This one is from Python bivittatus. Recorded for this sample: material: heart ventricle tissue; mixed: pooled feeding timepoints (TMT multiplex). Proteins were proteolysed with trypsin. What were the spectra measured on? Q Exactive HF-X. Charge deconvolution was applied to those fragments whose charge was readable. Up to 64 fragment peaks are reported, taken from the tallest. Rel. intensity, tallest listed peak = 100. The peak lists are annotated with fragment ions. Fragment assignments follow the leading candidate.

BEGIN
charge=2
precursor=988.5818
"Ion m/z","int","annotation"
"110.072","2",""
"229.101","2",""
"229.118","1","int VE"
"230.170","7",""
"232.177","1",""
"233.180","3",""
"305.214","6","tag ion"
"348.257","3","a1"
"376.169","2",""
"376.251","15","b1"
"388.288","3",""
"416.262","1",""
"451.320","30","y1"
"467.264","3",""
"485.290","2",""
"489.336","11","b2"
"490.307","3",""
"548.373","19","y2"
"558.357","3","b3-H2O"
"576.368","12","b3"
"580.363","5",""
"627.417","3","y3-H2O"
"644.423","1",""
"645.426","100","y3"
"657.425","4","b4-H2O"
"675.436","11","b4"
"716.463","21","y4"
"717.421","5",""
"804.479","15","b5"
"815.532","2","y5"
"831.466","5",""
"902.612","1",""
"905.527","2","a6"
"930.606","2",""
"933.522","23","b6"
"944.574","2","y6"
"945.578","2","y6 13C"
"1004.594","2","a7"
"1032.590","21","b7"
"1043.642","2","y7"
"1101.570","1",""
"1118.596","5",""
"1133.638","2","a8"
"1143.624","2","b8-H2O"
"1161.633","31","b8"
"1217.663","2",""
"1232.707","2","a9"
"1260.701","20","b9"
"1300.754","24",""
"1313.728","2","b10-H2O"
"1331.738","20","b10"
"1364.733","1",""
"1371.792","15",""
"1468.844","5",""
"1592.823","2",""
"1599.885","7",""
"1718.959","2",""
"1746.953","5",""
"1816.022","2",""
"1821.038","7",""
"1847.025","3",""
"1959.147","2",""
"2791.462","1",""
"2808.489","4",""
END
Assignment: [+304.2071]-ALSVEEVEVAPPK[+304.2071]
Confidence: almost certain
Mods: a TMTpro tag on the N-terminus and a TMTpro tag on K13; Theoretical neutral mass: 1975.1487 Da; Intensity explained: 74%; Bonds covered: 12 of 12; From protein: Alcohol dehydrogenase 1-like (LOC103067257, A0A9F5MWZ9); Location: 21-33; Protein's organism: Python bivittatus; Measured neutral mass: 1975.149 Da; Residues the ladder does not order: none